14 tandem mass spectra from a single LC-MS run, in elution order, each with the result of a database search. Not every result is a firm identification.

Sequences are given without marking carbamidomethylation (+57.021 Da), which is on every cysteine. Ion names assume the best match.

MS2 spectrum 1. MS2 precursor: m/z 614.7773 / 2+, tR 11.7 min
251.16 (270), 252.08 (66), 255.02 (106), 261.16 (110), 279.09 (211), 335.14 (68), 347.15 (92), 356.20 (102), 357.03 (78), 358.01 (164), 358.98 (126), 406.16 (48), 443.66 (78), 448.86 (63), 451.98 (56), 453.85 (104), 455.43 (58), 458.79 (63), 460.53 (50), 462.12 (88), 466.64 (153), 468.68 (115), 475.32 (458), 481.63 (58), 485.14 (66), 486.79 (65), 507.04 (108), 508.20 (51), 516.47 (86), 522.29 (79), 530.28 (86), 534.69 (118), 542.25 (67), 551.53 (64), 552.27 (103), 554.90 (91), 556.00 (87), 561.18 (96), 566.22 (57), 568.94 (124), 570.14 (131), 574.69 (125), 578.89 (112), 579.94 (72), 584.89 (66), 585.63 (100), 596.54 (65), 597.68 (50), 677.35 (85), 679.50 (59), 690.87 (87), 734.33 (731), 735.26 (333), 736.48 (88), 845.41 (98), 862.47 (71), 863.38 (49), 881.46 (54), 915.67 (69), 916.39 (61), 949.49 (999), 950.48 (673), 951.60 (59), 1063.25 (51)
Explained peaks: none made
Potential peptides: unknown

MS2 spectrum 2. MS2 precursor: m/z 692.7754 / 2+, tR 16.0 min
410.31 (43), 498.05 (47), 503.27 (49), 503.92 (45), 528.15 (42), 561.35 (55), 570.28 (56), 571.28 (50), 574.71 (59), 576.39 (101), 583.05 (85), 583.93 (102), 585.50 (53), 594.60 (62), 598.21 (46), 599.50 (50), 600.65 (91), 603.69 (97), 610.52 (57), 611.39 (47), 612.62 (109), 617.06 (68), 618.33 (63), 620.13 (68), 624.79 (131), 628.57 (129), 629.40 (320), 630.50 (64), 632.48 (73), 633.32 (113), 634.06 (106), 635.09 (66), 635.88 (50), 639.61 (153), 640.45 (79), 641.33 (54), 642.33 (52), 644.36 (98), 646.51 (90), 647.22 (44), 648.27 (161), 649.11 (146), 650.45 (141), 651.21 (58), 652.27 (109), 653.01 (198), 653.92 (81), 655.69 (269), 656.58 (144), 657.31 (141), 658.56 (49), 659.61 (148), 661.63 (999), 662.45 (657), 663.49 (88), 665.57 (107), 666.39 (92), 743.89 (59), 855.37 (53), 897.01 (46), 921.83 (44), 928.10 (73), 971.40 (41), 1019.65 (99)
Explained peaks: none made
Potential peptides: no confident match

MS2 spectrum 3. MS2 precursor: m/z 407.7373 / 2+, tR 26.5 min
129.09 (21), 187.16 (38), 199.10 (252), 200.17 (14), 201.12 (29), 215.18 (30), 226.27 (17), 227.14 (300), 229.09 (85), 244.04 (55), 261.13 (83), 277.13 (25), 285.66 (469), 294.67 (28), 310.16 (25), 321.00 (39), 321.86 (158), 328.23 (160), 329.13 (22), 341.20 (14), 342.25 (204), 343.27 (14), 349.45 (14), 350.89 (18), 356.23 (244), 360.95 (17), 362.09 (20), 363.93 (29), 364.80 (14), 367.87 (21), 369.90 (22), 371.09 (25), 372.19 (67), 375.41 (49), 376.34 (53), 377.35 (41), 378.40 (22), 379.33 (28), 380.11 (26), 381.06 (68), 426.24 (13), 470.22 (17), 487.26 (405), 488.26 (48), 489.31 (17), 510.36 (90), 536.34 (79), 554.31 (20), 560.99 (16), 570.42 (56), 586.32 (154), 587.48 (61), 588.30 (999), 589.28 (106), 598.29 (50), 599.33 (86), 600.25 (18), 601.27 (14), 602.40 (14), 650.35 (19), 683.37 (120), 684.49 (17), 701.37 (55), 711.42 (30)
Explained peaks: y5 at 588.30, y5-H2O 2+ at 285.66, y4 at 487.26, b2 at 227.14, a2 at 199.10, y6-H2O 2+ at 342.25, b3 at 328.23, y6-H2O at 683.37, y5 isotope at 589.28, y2 at 261.13, b5-H2O at 536.34, y3-H2O at 372.19, y6 at 701.37, y4 isotope at 488.26, y5 2+ at 294.67, b3-H2O at 310.16, y1-H2O at 129.09, y6-H2O isotope at 684.49
Potential peptides:
1. ILTPENK (about even)

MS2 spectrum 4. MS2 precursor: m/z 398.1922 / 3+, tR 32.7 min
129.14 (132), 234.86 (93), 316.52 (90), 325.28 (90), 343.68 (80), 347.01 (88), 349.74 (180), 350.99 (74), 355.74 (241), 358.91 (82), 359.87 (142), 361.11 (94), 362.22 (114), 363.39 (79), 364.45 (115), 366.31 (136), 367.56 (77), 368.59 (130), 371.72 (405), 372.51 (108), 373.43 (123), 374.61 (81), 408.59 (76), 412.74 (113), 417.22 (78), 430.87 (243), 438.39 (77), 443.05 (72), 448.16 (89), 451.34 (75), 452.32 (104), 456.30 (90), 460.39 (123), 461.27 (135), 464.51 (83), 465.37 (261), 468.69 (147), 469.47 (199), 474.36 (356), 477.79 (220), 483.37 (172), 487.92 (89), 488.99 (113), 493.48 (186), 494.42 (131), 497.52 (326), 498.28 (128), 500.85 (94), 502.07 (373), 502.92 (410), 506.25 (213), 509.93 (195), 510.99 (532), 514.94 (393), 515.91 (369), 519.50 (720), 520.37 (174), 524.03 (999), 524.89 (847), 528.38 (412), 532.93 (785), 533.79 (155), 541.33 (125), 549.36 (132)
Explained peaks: none made
Potential peptides: no confident match

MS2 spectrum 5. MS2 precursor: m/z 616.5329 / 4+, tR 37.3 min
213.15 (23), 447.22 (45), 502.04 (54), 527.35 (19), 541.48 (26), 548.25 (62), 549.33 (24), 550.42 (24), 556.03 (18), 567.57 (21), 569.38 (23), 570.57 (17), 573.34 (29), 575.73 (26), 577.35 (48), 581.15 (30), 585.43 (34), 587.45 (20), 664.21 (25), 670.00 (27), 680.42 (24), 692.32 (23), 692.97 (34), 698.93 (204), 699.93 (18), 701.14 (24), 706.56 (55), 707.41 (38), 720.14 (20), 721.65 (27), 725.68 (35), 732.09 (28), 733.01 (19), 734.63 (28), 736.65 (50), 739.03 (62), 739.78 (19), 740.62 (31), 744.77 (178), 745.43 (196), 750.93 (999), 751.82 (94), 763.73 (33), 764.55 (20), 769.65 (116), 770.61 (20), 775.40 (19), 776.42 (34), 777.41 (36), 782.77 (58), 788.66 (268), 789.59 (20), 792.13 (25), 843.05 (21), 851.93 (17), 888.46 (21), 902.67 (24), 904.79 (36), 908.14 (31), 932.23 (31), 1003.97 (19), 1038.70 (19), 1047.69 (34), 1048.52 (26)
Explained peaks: none made
Potential peptides: unassigned

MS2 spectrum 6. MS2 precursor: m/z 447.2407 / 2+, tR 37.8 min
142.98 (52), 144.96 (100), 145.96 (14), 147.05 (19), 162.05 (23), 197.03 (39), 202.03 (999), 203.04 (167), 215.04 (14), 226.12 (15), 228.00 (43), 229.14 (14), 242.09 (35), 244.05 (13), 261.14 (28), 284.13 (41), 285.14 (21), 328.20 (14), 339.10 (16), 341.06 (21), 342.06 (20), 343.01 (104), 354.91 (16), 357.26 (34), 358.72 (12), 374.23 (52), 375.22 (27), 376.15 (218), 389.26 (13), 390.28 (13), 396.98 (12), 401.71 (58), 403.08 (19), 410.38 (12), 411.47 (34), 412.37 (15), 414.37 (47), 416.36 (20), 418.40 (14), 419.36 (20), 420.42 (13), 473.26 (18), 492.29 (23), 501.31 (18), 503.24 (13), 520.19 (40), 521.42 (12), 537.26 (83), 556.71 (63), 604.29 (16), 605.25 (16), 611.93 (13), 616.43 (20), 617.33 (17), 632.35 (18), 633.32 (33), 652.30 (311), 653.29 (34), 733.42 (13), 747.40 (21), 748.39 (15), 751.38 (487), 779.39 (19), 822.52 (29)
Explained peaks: none made
Potential peptides: unassigned

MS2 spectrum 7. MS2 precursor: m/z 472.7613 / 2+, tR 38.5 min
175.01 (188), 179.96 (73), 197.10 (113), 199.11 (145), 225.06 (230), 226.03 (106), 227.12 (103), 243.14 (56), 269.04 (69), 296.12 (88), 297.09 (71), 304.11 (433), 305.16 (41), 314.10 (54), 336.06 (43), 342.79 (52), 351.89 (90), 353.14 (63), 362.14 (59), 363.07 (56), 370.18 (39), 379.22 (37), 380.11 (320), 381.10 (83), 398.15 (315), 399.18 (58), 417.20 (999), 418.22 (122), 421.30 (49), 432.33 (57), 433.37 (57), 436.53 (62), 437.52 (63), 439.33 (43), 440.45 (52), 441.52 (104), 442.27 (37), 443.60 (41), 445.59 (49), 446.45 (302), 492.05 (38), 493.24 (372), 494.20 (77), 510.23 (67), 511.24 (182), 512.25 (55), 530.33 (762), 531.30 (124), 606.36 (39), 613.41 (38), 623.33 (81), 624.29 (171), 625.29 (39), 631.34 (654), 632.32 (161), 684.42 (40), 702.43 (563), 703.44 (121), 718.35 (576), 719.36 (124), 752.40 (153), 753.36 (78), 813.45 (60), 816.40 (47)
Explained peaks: y3 at 417.20, y4 at 530.33, y5 at 631.34, y6 at 702.43, y2 at 304.11, b4-NH3 at 398.15, b2-H2O at 225.06, y1 at 175.01, b5-NH3 at 511.24, b6-NH3 at 624.29, y5 isotope at 632.32, b7-H2O at 752.40, y4 isotope at 531.30, y3 isotope at 418.22, y6 isotope at 703.44, y6 2+ at 351.89, b3-H2O at 296.12, b6-H2O at 623.33, b5-H2O at 510.23, b2 at 243.14, b3 at 314.10, y7 at 816.40, y6-H2O at 684.42, b6-NH3 isotope at 625.29
Potential peptides:
1. QNATLLER (almost certain)

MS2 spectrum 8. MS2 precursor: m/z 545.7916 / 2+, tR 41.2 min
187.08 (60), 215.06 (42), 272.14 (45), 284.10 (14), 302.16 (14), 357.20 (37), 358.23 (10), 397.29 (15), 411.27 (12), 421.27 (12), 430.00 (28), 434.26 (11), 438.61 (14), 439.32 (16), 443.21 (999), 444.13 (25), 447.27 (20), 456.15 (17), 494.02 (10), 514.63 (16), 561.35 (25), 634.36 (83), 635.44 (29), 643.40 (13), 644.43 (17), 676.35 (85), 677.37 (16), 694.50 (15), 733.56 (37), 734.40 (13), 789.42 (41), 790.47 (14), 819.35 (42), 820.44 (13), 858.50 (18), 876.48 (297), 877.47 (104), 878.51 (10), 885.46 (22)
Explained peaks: y8 at 876.48, y8 isotope at 877.47, y6 at 676.35, a2 at 187.08, y5-H2O 2+ at 272.14, b2 at 215.06, y7 at 789.42, y5 at 561.35, y6 isotope at 677.37, y7 isotope at 790.47
Potential peptides:
1. TLSIDNSVNK (highly likely)

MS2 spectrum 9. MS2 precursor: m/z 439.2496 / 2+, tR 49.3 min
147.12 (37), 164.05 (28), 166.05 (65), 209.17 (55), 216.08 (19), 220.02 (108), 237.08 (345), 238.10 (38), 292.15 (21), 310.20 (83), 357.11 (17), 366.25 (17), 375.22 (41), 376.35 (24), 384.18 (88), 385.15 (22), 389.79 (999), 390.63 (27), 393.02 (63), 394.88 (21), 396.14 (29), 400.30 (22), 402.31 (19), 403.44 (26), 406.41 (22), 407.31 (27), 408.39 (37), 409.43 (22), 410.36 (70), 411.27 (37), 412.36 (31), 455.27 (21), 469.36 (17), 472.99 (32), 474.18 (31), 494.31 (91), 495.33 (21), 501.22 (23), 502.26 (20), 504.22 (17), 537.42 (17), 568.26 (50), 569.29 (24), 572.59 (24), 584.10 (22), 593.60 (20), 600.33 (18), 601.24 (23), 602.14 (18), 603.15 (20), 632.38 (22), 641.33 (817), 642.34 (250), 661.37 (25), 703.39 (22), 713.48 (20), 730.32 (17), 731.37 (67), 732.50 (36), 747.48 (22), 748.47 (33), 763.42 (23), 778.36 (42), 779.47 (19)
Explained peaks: y6 2+ at 389.79, y5 at 641.33, b2 at 237.08, y5 isotope at 642.34, b2-NH3 at 220.02, y4 at 494.31, b3 at 384.18, y2 at 310.20, b6 at 731.37, a2 at 209.17, b5 at 568.26, y6 at 778.36, y1 at 147.12, b6 isotope at 732.50, b5 isotope at 569.29, a6 at 703.39, b3 isotope at 385.15, y4 isotope at 495.33, y2-H2O at 292.15, b4 at 455.27, y6 isotope at 779.47
Potential peptides:
1. VHFAIYK (highly likely)

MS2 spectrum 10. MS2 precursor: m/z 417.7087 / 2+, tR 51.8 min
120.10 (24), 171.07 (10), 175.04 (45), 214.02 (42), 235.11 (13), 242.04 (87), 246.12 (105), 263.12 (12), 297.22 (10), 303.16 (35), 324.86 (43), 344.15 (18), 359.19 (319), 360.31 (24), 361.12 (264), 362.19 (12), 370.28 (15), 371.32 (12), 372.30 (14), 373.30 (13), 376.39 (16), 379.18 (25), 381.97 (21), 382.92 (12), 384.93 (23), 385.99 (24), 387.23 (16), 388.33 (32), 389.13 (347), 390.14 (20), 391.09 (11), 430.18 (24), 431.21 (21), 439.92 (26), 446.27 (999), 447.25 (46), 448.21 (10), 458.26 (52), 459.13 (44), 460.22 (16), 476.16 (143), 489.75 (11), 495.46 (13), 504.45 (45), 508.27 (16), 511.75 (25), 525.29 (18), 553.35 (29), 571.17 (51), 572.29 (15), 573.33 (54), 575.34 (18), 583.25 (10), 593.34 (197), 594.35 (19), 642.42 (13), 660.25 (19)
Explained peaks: none made
Potential peptides: no peptide assigned

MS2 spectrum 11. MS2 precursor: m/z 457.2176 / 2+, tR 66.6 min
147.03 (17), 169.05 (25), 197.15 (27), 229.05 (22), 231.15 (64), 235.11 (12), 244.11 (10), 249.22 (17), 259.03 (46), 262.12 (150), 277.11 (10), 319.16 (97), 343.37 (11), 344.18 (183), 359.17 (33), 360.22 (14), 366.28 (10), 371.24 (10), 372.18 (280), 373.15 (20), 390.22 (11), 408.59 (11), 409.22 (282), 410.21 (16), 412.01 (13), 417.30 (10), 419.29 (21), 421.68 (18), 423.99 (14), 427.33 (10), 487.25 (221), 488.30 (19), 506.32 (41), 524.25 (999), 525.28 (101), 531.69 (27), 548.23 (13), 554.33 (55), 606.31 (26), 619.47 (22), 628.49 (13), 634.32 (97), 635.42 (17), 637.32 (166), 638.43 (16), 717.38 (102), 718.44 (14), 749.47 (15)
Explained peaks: y4 at 524.25, y3 at 409.22, b3-H2O at 372.18, b4-H2O at 487.25, y5 at 637.32, y2 at 262.12, y4 isotope at 525.28, b5-H2O at 634.32, y5 2+ at 319.16, b2-H2O at 259.03, y4-H2O at 506.32, y5-H2O at 619.47, b3-H2O isotope at 373.15, b4-H2O isotope at 488.30, b5-H2O isotope at 635.42, y3 isotope at 410.21, y5 isotope at 638.43
Potential peptides:
1. EFIDFDK (highly likely)

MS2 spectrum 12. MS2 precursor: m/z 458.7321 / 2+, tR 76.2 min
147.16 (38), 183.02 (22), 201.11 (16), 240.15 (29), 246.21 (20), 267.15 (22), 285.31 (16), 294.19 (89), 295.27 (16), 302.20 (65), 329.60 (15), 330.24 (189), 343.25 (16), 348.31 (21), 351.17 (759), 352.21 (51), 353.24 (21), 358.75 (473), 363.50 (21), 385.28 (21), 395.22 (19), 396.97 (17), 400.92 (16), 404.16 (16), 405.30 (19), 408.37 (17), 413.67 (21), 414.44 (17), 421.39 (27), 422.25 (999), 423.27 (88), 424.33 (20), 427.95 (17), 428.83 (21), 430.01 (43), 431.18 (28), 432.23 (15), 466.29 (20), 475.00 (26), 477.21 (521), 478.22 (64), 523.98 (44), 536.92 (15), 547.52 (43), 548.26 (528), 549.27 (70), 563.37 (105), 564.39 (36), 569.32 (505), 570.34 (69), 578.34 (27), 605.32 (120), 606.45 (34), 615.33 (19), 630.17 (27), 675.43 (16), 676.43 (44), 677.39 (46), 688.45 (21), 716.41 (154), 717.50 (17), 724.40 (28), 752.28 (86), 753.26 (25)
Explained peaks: y4 at 422.25, y3 at 351.17, b5-H2O at 548.26, b4-H2O at 477.21, y5 at 569.32, y6 2+ at 358.75, b3-H2O at 330.24, y6 at 716.41, b6-H2O at 605.32, y2 at 294.19, y4 isotope at 423.27, b7-H2O at 752.28, b5-H2O isotope at 549.27, y5 isotope at 570.34, b4-H2O isotope at 478.22, y3 isotope at 352.21, y1 at 147.16, b6-H2O isotope at 606.45, b7-H2O isotope at 753.26, b2-H2O at 183.02, b3 at 348.31, y6 isotope at 717.50
Potential peptides:
1. EAFFAGFK (highly likely)

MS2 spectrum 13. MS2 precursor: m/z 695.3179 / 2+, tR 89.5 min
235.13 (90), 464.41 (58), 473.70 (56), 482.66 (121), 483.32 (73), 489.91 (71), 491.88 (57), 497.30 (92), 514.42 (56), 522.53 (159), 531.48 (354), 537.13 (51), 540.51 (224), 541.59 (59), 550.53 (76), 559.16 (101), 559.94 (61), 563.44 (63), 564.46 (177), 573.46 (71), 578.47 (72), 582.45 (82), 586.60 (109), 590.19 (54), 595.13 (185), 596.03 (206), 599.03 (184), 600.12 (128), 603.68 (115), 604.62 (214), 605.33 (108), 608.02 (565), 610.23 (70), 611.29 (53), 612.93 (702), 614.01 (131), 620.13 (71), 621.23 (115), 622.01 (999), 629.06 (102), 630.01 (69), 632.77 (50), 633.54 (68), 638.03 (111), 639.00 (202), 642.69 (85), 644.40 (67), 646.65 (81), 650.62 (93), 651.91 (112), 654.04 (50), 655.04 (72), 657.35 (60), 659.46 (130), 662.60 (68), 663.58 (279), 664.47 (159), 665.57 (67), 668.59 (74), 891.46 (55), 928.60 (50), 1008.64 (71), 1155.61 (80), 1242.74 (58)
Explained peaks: none made
Potential peptides: unknown

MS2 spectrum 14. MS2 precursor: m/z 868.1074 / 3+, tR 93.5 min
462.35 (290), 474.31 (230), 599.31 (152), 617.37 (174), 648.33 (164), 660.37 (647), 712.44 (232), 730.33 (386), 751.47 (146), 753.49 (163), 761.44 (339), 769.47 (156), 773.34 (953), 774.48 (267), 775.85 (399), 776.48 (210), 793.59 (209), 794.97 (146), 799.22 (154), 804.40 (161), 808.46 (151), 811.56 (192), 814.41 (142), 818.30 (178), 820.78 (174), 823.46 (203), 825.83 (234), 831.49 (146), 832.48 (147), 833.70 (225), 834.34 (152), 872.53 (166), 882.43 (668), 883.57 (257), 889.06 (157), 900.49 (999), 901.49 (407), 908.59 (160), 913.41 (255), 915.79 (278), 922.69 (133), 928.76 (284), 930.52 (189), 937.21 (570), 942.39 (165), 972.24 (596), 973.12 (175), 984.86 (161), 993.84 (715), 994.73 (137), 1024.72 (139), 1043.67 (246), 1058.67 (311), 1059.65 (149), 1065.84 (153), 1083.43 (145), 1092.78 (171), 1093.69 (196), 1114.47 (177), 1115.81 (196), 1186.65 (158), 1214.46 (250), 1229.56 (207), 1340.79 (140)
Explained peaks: none made
Potential peptides: unassigned

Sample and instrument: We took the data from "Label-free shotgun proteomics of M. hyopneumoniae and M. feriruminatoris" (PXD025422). Species listed for the study: Mesomycoplasma hyopneumoniae 232 and Mycoplasma feriruminatoris. Proteins were subjected to digestion with trypsin. Recorded with CID fragmentation (instrument: LTQ Orbitrap Velos). Fragment masses are of low resolution, good to about 0.5 m/z.